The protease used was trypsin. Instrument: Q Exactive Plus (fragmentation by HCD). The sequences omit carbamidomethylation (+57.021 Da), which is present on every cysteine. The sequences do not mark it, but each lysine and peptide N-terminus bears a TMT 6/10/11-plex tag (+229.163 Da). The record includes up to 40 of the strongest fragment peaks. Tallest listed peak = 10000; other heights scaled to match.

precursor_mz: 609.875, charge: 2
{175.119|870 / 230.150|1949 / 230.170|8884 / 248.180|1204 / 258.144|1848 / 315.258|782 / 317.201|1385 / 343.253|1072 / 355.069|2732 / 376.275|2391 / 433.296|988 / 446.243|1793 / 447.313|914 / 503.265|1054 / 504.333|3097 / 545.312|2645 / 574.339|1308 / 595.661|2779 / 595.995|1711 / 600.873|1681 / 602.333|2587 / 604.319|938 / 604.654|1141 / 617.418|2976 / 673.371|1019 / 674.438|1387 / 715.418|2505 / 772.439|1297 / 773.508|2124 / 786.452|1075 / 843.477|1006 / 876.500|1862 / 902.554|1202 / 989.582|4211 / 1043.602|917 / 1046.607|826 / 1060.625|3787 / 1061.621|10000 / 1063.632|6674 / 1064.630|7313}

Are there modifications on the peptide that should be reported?
No, nothing to report.

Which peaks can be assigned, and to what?
376.275 = y1+ +K, 447.313 = y2+ +A, 504.333 = y3+ +G, 617.418 = y4+ +L, 773.508 = y6+ +GV, 902.554 = y7+ +E, 317.201 = b1+ +S, 446.243 = b2+ +E, 503.265 = b3+ +G, 602.333 = b4+ +V, 715.418 = b5+ +L, 772.439 = b6+ +G, 843.477 = b7+ +A, 574.339 = a4+, 600.873 = prec-H2O++, 230.170 = cleaved tag

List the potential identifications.
1. SEGVLGAK (confidence 99%)

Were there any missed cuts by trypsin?
Zero.

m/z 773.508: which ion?
The peak at m/z 773.508 comes from y6+, that is, the last 6 residues (GVLGAK), charge 1+.

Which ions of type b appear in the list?
b1, b2, b3, b4, b5, b6 and b7.

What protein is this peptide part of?
Endoplasmic reticulum-Golgi intermediate compartment protein (CTHT_0063020, G0SEA1, Chaetomium thermophilum), residues 376 to 383.